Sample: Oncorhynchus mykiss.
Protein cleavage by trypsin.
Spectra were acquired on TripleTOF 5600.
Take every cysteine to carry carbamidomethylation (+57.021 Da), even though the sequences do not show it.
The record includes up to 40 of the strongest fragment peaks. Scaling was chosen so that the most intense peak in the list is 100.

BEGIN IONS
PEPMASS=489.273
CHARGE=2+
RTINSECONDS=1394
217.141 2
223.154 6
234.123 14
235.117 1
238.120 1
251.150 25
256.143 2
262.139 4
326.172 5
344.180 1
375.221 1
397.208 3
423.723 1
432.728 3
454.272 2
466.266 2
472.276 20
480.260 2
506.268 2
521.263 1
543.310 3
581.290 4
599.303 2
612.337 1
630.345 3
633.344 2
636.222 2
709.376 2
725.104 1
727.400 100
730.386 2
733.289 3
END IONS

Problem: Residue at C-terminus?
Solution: Residue: lysine (K).

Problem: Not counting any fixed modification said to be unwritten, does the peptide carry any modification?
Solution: No modifications to list.

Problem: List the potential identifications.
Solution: IHPSAPLDK
Conf.: very high

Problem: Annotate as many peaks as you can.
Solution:
223.154,a(2)
235.117,internal HP
251.150,b(2)
262.139,y(2)
326.172,internal PLD
375.221,y(3)
397.208,internal APLD
423.723,y(8)-H2O²⁺
432.728,y(8)²⁺
454.272,y(4)-H2O
466.266,internal PSAPL
472.276,y(4)
480.260,precursor-H2O²⁺
506.268,b(5)
543.310,y(5)
581.290,internal PSAPLD
612.337,y(6)-H2O
630.345,y(6)
709.376,y(7)-H2O
727.400,y(7)

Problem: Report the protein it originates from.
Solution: S-(hydroxymethyl)glutathione dehydrogenase (LOC110497793, A0A8C7VV28), residues 176 to 184.

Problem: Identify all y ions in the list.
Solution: y2, y3, y4, y5, y6, y7 and y8.